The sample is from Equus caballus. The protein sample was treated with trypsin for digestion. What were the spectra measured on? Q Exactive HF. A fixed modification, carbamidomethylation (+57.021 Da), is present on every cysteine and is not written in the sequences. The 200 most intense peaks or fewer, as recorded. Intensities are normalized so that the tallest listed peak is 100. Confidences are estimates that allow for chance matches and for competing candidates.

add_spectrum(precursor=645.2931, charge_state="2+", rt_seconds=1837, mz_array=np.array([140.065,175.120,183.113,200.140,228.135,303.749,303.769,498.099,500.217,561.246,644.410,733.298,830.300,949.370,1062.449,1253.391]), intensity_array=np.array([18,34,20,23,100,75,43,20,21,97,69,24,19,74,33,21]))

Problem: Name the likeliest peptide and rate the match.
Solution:
- INISEGN(deam)CPER, confident

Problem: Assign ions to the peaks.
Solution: 175.120 y1+; 561.246 y4+; 733.298 y6+; 949.370 y8+; 1062.449 y9+; 228.135 b2+; 200.140 a2+

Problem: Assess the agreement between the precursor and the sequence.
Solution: A theoretical m/z of 645.2932 puts the error at -0.1 ppm.

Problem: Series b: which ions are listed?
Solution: b2.